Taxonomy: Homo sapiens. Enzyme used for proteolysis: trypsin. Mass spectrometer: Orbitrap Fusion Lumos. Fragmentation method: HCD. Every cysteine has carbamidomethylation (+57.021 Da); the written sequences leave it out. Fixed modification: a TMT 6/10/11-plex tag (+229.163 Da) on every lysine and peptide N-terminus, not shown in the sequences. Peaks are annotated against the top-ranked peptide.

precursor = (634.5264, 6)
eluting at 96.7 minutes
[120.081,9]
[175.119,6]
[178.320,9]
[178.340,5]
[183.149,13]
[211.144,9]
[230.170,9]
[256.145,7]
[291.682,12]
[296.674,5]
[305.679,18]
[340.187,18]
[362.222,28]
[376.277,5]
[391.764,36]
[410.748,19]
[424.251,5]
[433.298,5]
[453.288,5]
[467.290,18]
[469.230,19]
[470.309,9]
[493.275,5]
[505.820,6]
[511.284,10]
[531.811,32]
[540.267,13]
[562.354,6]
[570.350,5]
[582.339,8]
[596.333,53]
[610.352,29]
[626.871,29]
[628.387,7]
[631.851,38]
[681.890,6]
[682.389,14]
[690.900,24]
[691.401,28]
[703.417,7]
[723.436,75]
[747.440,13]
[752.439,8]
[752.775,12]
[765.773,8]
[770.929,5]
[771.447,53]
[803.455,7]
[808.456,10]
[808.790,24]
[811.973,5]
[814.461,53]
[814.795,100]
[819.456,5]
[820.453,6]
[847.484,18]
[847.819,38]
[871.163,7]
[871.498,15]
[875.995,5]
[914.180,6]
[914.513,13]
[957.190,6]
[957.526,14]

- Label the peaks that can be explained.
  120.08 F immonium | 175.12 y1 | 183.15 internal-LP-CO | 211.14 internal-LP | 230.17 cleaved tag | 256.15 b3++ | 296.67 b4-H2O++ | 305.68 b4++ | 340.19 internal-PLE | 362.22 b5++ | 391.76 y4++ | 410.75 b6++ | 424.25 b2 | 467.29 b7++ | 469.23 internal-PLEE | 493.28 b3-H2O | 505.82 y6++ | 511.28 b3 | 531.81 b8++ | 540.27 internal-PLEEA | 562.35 internal-GFK | 596.33 b9++ | 610.35 b4 | 626.87 y8++ | 631.85 b10++ | 681.89 y9-H2O++ | 682.39 y9-NH3++ | 690.90 y9++ | 691.40 internal-EGFK | 703.42 y13+++ | 723.44 b5 | 747.44 y10++ | 752.44 y14+++ | 752.78 y14+++ iso1 | 771.45 y15+++ | 814.46 y16+++ | 814.80 y16+++ iso1 | 847.48 y17+++ | 847.82 y17+++ iso1 | 871.16 y18+++ | 871.50 y18+++ iso1 | 876.00 y12++ | 914.18 y19+++ | 914.51 y19+++ iso1 | 957.19 y20+++ | 957.53 y20+++ iso1

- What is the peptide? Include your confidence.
  GHSVLPLEEAVEGFKEQIQNQLDHLKR
P(correct): 99%

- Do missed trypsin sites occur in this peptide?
  No cut occurred after K15 and K26, so the count is 2.

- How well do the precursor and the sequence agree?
  The calculated m/z is 634.5264, so the error is 0.0 ppm.